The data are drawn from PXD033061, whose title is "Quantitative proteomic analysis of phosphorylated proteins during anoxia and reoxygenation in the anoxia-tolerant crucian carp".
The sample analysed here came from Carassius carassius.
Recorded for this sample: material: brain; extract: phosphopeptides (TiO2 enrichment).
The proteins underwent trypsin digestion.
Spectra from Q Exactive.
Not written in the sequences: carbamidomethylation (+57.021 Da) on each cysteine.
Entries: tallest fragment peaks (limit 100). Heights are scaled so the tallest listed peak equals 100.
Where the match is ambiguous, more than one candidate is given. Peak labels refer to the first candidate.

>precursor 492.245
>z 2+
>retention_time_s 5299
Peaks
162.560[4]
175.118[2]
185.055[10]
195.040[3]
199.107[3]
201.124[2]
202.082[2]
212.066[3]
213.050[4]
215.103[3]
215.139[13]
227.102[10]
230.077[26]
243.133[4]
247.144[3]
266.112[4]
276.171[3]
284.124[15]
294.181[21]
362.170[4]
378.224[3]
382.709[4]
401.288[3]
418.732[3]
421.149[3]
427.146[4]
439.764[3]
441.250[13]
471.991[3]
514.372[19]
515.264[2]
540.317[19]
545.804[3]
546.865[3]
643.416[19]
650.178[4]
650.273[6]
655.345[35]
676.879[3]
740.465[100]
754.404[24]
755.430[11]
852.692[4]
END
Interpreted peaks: y2 (294.181), y3 (441.250), y4 (540.317), y5 (655.345), b2 (230.077), y2-H2O (276.171), b2-H2O (212.066), b2-NH3 (213.050), b4-NH3 (427.146), a2 (202.082), int DVF (362.170)
Best candidate: DNVDVFFK
Match probability: 0.99
Molecular formula: C46H66N10O14
Calculated monoisotopic mass: 982.4760 Da
Share of listed intensity explained: 32%
Backbone bonds with an ion: 5 of 7
Protein match: ARF GTPase-activating protein GIT2a isoform X1 (git2a, A0A6P6P8Z6)
Protein positions: 377-384
Neutral mass: 982.475 Da
Stretches of unproven order: D1-N2, F7-K8